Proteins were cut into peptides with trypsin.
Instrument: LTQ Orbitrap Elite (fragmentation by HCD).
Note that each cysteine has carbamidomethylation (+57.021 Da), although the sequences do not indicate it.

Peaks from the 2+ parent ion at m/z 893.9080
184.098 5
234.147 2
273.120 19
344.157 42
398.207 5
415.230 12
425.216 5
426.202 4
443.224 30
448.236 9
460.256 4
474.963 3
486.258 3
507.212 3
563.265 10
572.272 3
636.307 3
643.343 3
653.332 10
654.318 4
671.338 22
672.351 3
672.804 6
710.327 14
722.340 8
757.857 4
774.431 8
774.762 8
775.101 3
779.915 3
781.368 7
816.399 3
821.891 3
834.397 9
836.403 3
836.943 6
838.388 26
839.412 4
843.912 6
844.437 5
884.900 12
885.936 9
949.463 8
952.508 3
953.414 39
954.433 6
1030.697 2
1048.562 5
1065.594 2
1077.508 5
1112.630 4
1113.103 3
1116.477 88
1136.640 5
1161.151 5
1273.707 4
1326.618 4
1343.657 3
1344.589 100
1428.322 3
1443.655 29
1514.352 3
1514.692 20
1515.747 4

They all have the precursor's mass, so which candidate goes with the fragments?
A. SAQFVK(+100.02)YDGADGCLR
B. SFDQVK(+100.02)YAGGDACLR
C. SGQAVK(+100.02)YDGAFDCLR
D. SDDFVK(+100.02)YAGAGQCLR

(C)

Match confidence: very likely, 90%
Peak annotations: 448.236 (y3), 563.265 (y4), 710.327 (y5), 781.368 (y6), 838.388 (y7), 953.414 (y8), 1116.477 (y9), 1344.589 (y10), 672.804 (y10++), 1443.655 (y11), 722.340 (y11++), 1514.692 (y12), 757.857 (y12++), 821.891 (y13++), 273.120 (b3), 344.157 (b4), 443.224 (b5), 671.338 (b6), 834.397 (b7), 425.216 (b5-H2O), 426.202 (b5-NH3), 653.332 (b6-H2O), 654.318 (b6-NH3), 816.399 (b7-H2O), 415.230 (a5), 643.343 (a6), 884.900 (prec-H2O++), 507.212 (internal-K(+100.02)YD)